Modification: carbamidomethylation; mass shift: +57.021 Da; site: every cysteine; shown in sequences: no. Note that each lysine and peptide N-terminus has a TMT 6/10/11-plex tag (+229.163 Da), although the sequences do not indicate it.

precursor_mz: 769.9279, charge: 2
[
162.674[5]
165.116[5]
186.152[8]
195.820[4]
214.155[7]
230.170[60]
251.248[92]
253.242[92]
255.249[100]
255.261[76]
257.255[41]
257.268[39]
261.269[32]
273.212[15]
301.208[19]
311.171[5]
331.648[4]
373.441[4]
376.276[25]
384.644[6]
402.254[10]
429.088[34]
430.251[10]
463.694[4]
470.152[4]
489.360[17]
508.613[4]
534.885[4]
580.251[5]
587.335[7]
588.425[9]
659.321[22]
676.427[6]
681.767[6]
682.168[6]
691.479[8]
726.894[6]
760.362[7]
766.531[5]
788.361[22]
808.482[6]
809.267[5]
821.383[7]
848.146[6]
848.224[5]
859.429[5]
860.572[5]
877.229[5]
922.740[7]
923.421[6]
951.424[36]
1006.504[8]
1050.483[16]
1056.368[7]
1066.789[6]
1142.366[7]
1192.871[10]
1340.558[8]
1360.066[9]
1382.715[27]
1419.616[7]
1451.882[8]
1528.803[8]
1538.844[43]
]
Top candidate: AEGGDEYVIK
Match confidence: near certain
Modified residues: only the fixed ones | Calculated mass: 1537.8394 Da | Intensity explained: 28% | Protein: Tubulin-specific chaperone A (A0A3Q2E4L6) | Position in protein: 42-51 | Species: Cyprinodon variegatus
Fragment annotation: 230.170 = cleaved tag, 1538.844 = prec, 951.424 = b7, 376.276 = y1, 788.361 = b6, 659.321 = b5, 301.208 = b1, 489.360 = y2, 1050.483 = b8, 273.212 = a1, 430.251 = b2, 402.254 = a2, 588.425 = y3

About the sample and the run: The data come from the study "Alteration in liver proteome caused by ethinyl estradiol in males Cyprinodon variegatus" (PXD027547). Organism: Cyprinodon variegatus. Recorded for this sample: run type: fraction series; material: liver; sex: male; TMT mix: 5 ethinyl estradiol 100 ng/L pools and 5 solvent control (DMSO) pools; time: 7 days exposure. The protease used was trypsin. Acquired on LTQ Orbitrap Elite.